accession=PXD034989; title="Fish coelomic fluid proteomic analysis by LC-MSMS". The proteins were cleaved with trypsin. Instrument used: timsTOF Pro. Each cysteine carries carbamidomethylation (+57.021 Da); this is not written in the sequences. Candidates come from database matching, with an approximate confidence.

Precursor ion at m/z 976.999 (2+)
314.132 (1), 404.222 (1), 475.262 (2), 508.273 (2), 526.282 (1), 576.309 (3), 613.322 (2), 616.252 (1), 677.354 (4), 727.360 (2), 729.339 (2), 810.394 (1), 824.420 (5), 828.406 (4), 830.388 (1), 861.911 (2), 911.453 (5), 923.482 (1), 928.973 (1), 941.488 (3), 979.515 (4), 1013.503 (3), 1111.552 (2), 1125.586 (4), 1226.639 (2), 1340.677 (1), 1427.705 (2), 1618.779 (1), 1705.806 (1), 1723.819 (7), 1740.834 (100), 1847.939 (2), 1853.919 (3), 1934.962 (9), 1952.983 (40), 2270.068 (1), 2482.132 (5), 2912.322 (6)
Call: VLPSESNTLTSFTTASAAR
Match probability: 0.99
Alternatives: none close
Mods: none
Molecular formula: C83H137N23O31
Theoretical neutral mass: 1951.9851 Da
Share of listed intensity explained: 85%
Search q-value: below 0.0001
Source protein: Inter-alpha-trypsin inhibitor heavy chain 2 (itih2, A0A8D0D569)
Position in protein: 526-544
Residues the ladder does not order: P3-E5, S16-R19
Explained peaks:
1740.834: y_17
1952.983: precursor
1723.819: y_17-NH3
911.453: y_9
824.420: y_8
1125.586: y_11
828.406: b_8
677.354: y_7
1853.919: y_18
576.309: y_6
941.488: b_9
861.911: y_17-H2O^2
727.360: b_7
475.262: y_5
1427.705: y_14
1111.552: b_11-H2O
1226.639: y_12
508.273: b_5-H2O
613.322: b_6
526.282: b_5
810.394: b_8-H2O
314.132: int(PSE)
616.252: int(PSESNT)
404.222: y_4
1618.779: b_16-H2O
923.482: b_9-H2O
1340.677: y_13